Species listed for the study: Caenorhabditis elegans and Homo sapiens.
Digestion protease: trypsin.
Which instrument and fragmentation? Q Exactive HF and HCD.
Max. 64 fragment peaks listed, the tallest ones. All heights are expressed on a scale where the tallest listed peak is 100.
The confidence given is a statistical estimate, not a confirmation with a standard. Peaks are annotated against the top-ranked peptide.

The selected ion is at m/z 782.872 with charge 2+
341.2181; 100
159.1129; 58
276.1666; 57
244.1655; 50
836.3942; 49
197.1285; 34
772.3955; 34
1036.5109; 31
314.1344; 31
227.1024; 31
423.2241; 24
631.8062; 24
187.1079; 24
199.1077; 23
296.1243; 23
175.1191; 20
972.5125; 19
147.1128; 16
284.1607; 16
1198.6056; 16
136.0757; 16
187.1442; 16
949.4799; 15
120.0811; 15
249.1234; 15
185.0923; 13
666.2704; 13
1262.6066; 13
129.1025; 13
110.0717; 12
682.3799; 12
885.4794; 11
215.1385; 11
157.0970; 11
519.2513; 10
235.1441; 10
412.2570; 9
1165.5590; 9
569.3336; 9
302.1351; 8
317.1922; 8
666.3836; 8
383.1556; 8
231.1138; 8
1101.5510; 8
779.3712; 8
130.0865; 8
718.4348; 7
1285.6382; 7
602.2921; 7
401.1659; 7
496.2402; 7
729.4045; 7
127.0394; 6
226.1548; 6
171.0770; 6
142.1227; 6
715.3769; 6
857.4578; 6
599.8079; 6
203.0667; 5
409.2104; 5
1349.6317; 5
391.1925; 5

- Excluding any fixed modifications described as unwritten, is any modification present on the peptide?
  Yes. To report: oxidation on M10.

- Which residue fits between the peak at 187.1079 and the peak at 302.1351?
  The separation is 115.0272, consistent with aspartate (D) at residue mass 115.0269.

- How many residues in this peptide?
  15 residues.

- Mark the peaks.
  y1 = 147.11; y2 = 244.17; y3 = 341.22; y4 = 412.26; y7 = 729.40; y8 = 857.46; b2 = 187.11; b3 = 302.14; y1-H2O = 129.10; y1-NH3 = 130.09; y2-H2O = 226.15; a2 = 159.11; Imm-F = 120.08

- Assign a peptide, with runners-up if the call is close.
    SVDSDGFQGM[Oxidation]LAPPK, confident, 99%
Likely interfering peptide: LTSPESLGLM[Oxidation]QDTR/2 at m/z 782.39, with y1 = 175.12; b2 = 215.14; y2 = 276.17; y3 = 391.19; y4 = 519.25; y6 = 779.37; y7 = 836.39; y8 = 949.48; y9 = 1036.51; y10 = 1165.56; y11 = 1262.61; y12 = 1349.63